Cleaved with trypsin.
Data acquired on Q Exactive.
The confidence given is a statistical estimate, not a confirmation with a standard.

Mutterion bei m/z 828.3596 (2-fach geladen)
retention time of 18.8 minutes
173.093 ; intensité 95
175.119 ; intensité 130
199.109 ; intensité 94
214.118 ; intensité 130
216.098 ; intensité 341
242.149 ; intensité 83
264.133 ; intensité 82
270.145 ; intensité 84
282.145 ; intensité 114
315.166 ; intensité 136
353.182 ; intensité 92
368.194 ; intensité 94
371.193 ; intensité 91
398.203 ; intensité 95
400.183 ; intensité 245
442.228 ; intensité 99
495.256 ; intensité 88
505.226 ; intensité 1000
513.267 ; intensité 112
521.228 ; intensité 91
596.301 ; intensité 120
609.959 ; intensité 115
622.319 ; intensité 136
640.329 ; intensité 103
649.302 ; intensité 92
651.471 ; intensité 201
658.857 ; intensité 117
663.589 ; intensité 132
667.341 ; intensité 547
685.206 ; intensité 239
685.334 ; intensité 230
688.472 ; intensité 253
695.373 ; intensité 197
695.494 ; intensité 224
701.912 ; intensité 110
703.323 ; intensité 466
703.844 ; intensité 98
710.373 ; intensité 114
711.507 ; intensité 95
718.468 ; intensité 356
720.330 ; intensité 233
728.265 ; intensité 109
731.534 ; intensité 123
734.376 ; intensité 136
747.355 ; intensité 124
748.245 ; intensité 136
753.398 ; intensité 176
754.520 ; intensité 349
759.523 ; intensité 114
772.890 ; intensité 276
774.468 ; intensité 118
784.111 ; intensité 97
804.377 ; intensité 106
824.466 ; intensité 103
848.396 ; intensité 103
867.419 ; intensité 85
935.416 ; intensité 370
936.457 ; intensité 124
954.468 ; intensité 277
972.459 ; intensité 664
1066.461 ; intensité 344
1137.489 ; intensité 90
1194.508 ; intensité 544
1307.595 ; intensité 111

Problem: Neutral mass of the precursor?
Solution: Subtract 1.00728 from the m/z and multiply the result by 2: 1654.705 Da.

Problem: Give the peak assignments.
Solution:
175.119: y1
521.228: y5
649.302: y6
720.330: y7
848.396: y8
935.416: y9
1066.461: y10
1137.489: y11
1194.508: y12
1307.595: y13
398.203: b5-CH4SO

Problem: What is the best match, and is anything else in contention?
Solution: GM[Oxidation]GSLGAMSQAQGSSDR
Certainty: 99%
Not ruled out: none

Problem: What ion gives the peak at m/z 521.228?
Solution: m/z 521.228 is due to y5, that is, the last 5 residues (GSSDR), charge 1+.

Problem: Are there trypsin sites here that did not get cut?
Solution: There are none.

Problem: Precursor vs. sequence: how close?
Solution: The expected m/z is 828.3592, making the error +0.4 ppm.